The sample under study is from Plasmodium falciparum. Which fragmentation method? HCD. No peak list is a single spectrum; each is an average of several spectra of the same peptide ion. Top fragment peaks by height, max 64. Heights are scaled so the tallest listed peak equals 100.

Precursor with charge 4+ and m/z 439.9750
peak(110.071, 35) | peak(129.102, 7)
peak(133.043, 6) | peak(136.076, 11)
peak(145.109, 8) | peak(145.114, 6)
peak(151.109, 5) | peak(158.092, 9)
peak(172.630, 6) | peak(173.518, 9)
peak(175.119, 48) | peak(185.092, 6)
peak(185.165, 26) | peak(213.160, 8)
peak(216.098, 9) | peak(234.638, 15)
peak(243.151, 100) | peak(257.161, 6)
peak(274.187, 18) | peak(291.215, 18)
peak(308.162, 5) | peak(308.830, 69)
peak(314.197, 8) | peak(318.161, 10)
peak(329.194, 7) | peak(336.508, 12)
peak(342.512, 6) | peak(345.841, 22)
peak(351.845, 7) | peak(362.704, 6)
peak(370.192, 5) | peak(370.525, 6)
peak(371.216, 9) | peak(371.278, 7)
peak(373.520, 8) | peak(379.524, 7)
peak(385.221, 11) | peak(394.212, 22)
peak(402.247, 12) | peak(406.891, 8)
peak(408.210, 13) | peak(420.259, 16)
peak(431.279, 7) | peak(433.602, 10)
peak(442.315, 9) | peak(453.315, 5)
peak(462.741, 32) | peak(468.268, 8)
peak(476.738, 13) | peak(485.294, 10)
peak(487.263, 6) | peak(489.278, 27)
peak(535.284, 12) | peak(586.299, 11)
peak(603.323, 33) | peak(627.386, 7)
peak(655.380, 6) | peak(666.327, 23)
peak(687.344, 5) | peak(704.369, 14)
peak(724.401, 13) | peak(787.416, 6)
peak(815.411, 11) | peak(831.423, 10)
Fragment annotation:
- imm(H), 110.07
- imm(C(cam)), 133.04
- intact tag, 145.11
- b1^2, 151.11
- y1-17, 158.09
- y1, 175.12
- y2-17, 257.16
- y2, 274.19
- b6^3, 318.16
- b7^3, 351.85
- y3-17, 385.22
- y3, 402.25
- b5^2, 408.21
- y8-18^2, 462.74
- b6^2, 476.74
- y4, 489.28
- y5-17, 586.30
- y5, 603.32
- a4, 627.39
- b4, 655.38
- y6-17, 687.34
- y6, 704.37
- a5, 787.42
- b5, 815.41
Interpretation: [iTRAQ4plex]-RAPWC[Carbamidomethyl]HTTNSQVR 99%
Modified residues: an iTRAQ 4-plex tag on the N-terminus and carbamidomethylation on C5; Calculated mass: 1755.8709 Da; Backbone bonds with an ion: 10 of 12